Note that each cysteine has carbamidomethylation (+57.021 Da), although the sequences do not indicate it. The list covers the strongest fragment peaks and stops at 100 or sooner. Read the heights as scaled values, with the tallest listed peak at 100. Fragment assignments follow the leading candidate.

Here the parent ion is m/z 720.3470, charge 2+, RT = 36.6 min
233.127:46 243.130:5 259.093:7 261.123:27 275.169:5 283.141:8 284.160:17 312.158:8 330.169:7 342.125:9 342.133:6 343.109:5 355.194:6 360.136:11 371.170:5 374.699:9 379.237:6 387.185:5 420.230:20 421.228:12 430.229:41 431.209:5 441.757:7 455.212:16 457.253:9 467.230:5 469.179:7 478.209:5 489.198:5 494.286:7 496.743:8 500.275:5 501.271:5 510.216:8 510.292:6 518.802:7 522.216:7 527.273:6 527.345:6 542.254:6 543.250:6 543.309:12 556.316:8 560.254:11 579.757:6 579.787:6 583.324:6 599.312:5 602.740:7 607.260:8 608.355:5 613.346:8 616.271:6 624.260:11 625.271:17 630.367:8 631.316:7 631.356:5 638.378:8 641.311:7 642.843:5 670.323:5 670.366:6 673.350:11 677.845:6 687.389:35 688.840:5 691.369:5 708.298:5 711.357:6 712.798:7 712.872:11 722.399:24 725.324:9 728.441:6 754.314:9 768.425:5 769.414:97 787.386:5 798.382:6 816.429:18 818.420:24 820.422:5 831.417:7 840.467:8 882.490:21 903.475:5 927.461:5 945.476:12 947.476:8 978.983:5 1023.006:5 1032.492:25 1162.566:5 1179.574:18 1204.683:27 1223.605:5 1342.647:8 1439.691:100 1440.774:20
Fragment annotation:
233.13 a2
261.12 b2
420.23 y3
613.35 y5-NH3
624.26 b5
630.37 y5
670.37 y6-NH3
687.39 y6
816.43 y7
927.46 y8-H2O
945.48 y8
1032.49 y9
1162.57 y10-NH3
1179.57 y10
1342.65 y11
1439.69 parent
Assignment: PYFSEEGPICIK (99%)
PTMs: only the fixed ones; Theoretical neutral mass: 1438.6803 Da; Share of listed intensity explained: 30%; Cleavages seen: 8 of 11; Source protein: Acid phosphatase (CCNA_00363, A0A0H3C548); Residues: 130-141; Species: Caulobacter vibrioides; Neutral mass: 1438.679 Da

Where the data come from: Source species: Caulobacter vibrioides NA1000. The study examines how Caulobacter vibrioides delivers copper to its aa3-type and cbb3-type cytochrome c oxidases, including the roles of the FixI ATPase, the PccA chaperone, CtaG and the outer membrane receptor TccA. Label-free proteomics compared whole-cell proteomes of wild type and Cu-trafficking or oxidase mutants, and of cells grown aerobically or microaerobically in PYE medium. Recorded for this sample: strain: NA1000; material: whole cells. Proteins were proteolysed with trypsin. Source instrument: timsTOF Pro.